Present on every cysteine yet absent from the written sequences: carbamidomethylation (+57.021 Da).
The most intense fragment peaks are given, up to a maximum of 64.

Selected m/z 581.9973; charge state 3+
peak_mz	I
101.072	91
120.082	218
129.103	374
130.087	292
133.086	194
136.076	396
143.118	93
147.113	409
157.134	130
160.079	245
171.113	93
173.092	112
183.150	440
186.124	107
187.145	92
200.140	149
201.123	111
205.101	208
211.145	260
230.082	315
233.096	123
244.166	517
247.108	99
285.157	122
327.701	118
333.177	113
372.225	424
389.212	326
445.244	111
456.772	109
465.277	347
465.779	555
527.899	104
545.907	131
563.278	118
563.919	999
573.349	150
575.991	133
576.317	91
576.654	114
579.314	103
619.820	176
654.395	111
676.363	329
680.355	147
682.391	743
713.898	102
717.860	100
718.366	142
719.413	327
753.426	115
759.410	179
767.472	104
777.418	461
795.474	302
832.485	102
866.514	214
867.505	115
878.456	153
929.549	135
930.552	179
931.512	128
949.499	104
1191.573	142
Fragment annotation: 682.391: b6; 777.418: y7; 147.113: y1; 129.103: y1-H2O; 389.212: y7++; 795.474: b7; 130.087: y1-NH3; 120.082: imm(F); 866.514: b8; 759.410: y7-H2O; 878.456: y8; 680.355: y6; 575.991: p-H2O+++; 285.157: b5++; 576.654: p-NH3+++ isotope; 333.177: y3; 654.395: a6; 445.244: internal PTFV; 201.123: a2; 949.499: y9; 579.314: y5; 576.317: p-NH3+++
Putative peptide: DLRSPLIATPTFVADK
Certainty: 0.99
Modifications: none; Theoretical neutral mass: 1742.9567 Da; Intensity explained: 36%; Cleavages seen: 9 of 15; Taxon: Homo sapiens; Observed mass: 1742.970 Da; Order not fixed by the main ion series: D1-P5, F12-V13, A14-D15

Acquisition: The specimen is from Homo sapiens. Sample conditions: material: colorectal tissue, microdissected cells (FFPE); clinical group: normal mucosa. Cleavage enzyme: trypsin. Frag. method: HCD.